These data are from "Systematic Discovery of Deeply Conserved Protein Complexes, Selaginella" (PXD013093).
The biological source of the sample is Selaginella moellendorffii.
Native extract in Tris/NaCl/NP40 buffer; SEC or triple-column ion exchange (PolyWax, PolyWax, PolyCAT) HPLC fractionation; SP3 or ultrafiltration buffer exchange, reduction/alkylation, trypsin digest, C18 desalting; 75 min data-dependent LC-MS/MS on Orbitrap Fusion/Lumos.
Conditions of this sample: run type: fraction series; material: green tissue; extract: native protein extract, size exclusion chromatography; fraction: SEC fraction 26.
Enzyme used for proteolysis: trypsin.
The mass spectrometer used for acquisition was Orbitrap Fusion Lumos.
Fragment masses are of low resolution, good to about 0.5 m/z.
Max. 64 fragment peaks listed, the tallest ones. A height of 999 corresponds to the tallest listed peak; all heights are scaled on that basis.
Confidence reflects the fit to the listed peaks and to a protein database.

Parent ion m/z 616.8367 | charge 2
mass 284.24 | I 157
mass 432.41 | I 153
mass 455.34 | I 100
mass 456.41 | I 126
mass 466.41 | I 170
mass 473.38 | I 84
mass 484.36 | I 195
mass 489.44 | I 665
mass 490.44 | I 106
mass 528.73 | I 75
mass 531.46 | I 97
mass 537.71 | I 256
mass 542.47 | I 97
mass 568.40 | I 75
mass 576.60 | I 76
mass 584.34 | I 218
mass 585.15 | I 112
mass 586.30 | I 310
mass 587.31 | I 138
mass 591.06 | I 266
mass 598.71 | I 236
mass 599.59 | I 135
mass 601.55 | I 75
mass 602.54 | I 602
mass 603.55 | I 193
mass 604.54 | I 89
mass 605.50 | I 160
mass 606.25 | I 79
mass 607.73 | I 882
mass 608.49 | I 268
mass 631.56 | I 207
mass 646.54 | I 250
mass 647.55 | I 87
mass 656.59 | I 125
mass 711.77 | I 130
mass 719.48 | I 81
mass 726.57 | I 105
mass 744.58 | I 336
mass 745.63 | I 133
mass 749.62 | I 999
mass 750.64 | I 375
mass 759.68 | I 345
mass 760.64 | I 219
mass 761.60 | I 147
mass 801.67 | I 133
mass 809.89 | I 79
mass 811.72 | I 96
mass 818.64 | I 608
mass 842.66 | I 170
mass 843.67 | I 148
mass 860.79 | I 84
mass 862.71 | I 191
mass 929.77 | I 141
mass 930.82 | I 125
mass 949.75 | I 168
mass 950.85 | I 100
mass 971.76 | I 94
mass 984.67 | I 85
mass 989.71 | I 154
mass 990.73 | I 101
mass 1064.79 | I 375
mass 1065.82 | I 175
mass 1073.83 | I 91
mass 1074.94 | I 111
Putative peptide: PADSLFIGGISR (confident)
Formula: C55H89N15O17
Calculated mass: 1231.6561 Da
Intensity explained: 52%
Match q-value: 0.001
Stretches of unproven order: G9-I10, S11-R12
Peak annotations: 749.62 y7; 607.73 p-H2O 2+; 489.44 y5; 602.54 y6; 1064.79 y10; 750.64 y7 M+1; 744.58 b7; 631.56 b6; 484.36 b5; 603.55 y6 M+1; 862.71 y8; 1065.82 y10 M+1; 466.41 b5-H2O; 949.75 y9; 284.24 b3; 432.41 y4; 801.67 b8; 745.63 b7 M+1; 456.41 a5; 490.44 y5 M+1; 726.57 b7-H2O; 950.85 y9 M+1; 971.76 b10; 568.40 y11 2+